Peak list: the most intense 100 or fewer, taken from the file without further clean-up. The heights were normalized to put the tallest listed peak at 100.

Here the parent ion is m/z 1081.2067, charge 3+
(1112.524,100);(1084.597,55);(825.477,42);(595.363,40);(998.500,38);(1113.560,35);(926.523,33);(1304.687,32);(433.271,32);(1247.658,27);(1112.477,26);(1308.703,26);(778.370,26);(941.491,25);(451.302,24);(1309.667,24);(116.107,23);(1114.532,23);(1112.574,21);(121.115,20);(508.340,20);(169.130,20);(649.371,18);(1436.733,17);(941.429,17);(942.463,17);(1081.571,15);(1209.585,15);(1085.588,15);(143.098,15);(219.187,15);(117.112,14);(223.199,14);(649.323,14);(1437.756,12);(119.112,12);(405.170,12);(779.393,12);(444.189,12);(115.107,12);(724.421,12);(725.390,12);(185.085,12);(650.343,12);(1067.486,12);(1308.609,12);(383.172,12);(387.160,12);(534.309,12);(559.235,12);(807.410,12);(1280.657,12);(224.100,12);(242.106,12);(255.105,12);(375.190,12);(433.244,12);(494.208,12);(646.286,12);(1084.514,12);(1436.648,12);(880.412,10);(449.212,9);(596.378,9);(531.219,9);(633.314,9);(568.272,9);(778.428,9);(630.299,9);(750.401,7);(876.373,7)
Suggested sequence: [iTRAQ8plex]-QTDEYGNPVQQGGGTTGYGTTTESGK[iTRAQ8plex]
Reliability: fairly confident
Formula: C122[13C]14H213N37[15N]2O52
Monoisotopic mass: 3240.5632 Da
Precursor mass error: +10.8 ppm
Intensity explained: 46%
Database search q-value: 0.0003
Precursor neutral mass: 3240.598 Da
Order not shown by the fragments: D3-G6, V9-Q10, Q11-T16, G19-T20, G25-K26
Peaks accounted for: tag reporter at 115.107, tag reporter at 116.107, tag reporter at 117.112, tag reporter at 119.112, tag reporter at 121.115, b1 at 433.271, y2 at 508.340, b2 at 534.309, y3 at 595.363, y4 at 724.421, y5 at 825.477, y6 at 926.523, b6 at 998.500, y8 at 1084.597, b7 at 1112.524, y20-H2O^2 at 1113.560, b8 at 1209.585, y9 at 1247.658, y10 at 1304.687, b10 at 1436.733

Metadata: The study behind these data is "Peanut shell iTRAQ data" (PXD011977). Sample: Arachis hypogaea. Protein cleavage by trypsin. Instrument of acquisition: TripleTOF 5600.